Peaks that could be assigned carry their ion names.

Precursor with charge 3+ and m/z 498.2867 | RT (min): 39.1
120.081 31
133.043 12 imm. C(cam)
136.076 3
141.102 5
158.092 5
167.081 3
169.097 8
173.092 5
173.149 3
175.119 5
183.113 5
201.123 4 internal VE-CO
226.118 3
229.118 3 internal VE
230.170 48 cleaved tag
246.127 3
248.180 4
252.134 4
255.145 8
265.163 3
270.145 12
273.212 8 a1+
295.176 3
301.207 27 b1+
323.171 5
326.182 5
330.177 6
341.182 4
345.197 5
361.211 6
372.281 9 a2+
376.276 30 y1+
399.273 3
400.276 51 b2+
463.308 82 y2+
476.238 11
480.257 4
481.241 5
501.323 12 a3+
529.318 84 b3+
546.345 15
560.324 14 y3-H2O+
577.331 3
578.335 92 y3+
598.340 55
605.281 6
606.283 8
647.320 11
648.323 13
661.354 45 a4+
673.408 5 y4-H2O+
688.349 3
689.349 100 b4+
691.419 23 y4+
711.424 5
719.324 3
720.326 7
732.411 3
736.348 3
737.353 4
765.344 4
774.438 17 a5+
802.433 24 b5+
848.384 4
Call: (tmt)-AVEC(cam)LLDSK(tmt) (0.99)
Modifications: a TMT 6/10/11-plex tag on the N-terminus, carbamidomethylation on C4 and a TMT 6/10/11-plex tag on K9; Matched intensity: 69%; Bond coverage: 8 of 8; Source protein: Translocation protein SEC62 (Sec62, Q7TP42); Position in protein: 259-267; Species: Rattus norvegicus; Order not shown by the fragments: none

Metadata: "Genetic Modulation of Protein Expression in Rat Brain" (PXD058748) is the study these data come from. Sample: Rattus norvegicus. The protein sample was treated with trypsin for digestion. How were the spectra acquired? On Orbitrap Fusion, using HCD.